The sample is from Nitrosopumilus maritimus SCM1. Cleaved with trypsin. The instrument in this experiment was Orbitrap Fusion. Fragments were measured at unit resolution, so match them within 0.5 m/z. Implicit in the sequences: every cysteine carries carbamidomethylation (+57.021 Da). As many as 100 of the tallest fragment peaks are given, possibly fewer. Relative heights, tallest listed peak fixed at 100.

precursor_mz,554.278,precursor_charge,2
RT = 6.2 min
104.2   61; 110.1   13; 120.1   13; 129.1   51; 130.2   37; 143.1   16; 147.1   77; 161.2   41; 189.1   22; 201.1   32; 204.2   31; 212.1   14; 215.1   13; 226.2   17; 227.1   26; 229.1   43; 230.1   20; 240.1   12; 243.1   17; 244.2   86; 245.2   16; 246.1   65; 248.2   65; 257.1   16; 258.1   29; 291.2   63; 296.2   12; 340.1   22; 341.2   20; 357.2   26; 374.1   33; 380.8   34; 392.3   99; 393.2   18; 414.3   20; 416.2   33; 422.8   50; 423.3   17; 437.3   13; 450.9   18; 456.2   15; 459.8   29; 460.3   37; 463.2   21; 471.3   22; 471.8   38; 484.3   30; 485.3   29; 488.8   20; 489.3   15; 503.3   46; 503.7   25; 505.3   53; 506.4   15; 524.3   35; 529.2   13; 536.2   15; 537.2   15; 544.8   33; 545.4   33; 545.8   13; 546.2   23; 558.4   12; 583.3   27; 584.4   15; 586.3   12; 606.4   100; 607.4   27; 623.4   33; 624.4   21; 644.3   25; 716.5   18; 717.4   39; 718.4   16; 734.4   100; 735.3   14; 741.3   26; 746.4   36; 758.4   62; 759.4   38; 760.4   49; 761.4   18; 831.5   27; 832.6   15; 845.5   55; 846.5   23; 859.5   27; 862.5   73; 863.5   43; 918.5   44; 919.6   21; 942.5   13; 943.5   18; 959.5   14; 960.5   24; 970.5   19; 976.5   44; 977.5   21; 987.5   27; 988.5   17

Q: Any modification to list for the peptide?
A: None.

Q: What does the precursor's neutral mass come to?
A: The m/z less the proton mass (1.00728), all multiplied by 2, is 1106.541 Da.

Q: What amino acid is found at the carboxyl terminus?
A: Lysine [K].

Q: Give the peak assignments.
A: 147.1 y1 +K | 204.2 y2 +G | 291.2 y3 +S | 392.3 y4 +T | 505.3 y5 +L | 606.4 y6 +T | 734.4 y7 +Q | 862.5 y8 +Q | 976.5 y9 +N | 488.8 y9²⁺ | 246.1 b2 +MN | 374.1 b3 +Q | 129.1 y1-H2O | 959.5 y9-NH3 | 229.1 b2-NH3 | 357.2 b3-NH3 | 484.3 b4-H2O | 943.5 b9-H2O | 716.5 b6 or y7-H2O | 545.4 parent-H2O²⁺ | 393.2 y4 isotope | 506.4 y5 isotope | 607.4 y6 isotope | 735.3 y7 isotope | 863.5 y8 isotope | 977.5 y9 isotope

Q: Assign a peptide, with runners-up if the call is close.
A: MNQQTLTSGK
Probability: 99%

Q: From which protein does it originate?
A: Uncharacterized protein (Nmar_1246, A9A1G3), residues 1 to 10.